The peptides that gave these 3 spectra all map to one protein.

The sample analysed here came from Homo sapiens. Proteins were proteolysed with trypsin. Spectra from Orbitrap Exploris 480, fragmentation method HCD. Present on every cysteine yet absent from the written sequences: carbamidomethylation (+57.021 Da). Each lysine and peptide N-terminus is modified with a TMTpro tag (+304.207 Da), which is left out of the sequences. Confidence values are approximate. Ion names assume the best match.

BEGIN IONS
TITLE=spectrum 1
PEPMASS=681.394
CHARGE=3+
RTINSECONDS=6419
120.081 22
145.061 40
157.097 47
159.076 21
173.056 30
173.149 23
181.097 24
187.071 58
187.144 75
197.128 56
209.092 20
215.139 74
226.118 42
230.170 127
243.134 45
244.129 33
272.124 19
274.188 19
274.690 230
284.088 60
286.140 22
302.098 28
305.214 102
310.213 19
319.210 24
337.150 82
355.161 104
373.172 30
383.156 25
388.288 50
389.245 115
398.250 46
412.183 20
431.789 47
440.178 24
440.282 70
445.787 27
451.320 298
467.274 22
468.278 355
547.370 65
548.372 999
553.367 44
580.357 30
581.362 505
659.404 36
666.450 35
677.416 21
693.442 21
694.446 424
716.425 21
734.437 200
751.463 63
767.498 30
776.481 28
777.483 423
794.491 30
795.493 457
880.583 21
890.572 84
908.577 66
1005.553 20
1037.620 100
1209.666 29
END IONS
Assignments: 451.320 [y1] | 548.372 [y2] | 274.690 [y2²⁺] | 677.416 [y3] | 734.437 [y4] | 1005.553 [y7] | 468.278 [b1] | 581.362 [b2] | 694.446 [b3] | 795.493 [b4] | 908.577 [b5] | 1037.620 [b6] | 1209.666 [b8] | 659.404 [y3-H2O] | 716.425 [y4-H2O] | 777.483 [b4-H2O] | 890.572 [b5-H2O] | 440.282 [a1] | 553.367 [a2] | 666.450 [a3] | 767.498 [a4] | 880.583 [a5] | 145.061 [internal N(deam)G-CO] | 157.097 [internal GV] | 159.076 [internal GE-CO] | 173.056 [internal N(deam)G] | 187.071 [internal GE] | 187.144 [internal LT-CO] | 197.128 [internal LT-H2O] | 215.139 [internal LT] | 243.134 [internal IE] | 272.124 [internal N(deam)GV] | 284.088 [internal EN(deam)G-H2O] | 286.140 [internal VGE] | 302.098 [internal EN(deam)G] | 305.214 [tag ion]
Proposed peptides:
1. YILTIEN(deam)GVGEPK (0.98)

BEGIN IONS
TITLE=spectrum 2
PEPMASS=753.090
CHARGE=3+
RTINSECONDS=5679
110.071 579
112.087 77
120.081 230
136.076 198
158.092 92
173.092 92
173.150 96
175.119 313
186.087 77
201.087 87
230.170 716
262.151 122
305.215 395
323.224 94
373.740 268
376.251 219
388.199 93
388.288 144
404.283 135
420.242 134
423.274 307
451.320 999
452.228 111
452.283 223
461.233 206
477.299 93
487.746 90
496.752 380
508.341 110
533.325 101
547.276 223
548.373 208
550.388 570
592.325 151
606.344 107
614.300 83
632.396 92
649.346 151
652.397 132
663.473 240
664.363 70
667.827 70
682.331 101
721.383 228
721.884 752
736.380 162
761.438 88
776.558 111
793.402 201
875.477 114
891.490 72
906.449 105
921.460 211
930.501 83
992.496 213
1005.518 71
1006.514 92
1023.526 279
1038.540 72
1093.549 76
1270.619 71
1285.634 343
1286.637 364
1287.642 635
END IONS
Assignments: 451.320 [y1] | 550.388 [y2] | 663.473 [y3] | 776.558 [y4] | 761.438 [y12²⁺] | 376.251 [b1] | 477.299 [b2] | 592.325 [b3] | 649.346 [b4] | 736.380 [b5] | 793.402 [b6] | 921.460 [b7] | 992.496 [b8] | 1093.549 [b9] | 305.215 [tag ion]
Proposed peptides:
1. ATN(deam)GSGQATSTAELLVK (0.99)

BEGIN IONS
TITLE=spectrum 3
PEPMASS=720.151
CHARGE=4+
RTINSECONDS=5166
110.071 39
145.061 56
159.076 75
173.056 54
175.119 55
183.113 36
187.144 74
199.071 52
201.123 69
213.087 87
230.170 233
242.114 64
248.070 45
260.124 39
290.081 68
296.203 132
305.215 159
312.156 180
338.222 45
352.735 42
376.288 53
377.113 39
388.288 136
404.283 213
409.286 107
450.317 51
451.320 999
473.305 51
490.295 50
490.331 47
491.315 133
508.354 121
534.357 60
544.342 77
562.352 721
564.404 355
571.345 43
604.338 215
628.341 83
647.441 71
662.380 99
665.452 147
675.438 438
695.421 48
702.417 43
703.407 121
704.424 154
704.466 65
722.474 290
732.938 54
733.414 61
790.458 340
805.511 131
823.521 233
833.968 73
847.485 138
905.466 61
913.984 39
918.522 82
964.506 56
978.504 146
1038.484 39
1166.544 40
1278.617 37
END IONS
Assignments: 451.320 [y1] | 564.404 [y2] | 665.452 [y3] | 722.474 [y4] | 823.521 [y5] | 404.283 [b1] | 491.315 [b2] | 562.352 [b3] | 675.438 [b4] | 790.458 [b5] | 847.485 [b6] | 918.522 [b7] | 704.424 [b9²⁺] | 732.938 [b10²⁺] | 833.968 [b12²⁺] | 913.984 [b13²⁺] | 978.504 [b14²⁺] | 647.441 [y3-H2O] | 704.466 [y4-H2O] | 352.735 [y4-H2O²⁺] | 805.511 [y5-H2O] | 473.305 [b2-H2O] | 544.342 [b3-H2O] | 695.421 [b9-H2O²⁺] | 905.466 [b13-NH3²⁺] | 376.288 [a1] | 534.357 [a3] | 145.061 [internal N(deam)G-CO] | 159.076 [internal SA] | 173.056 [internal N(deam)G] | 183.113 [internal VT-H2O] | 201.123 [internal VT] | 242.114 [internal TGT-H2O] | 248.070 [internal SC] | 260.124 [internal TGT] | 290.081 [internal CE] | 377.113 [internal SCE] | 490.331 [internal GK] | 662.380 [internal GKGD] | 305.215 [tag ion]
Proposed peptides:
1. VSAIN(deam)GAGKGDSCEVTGTIK (0.98)

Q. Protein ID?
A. Titin (TTN, Q8WZ42).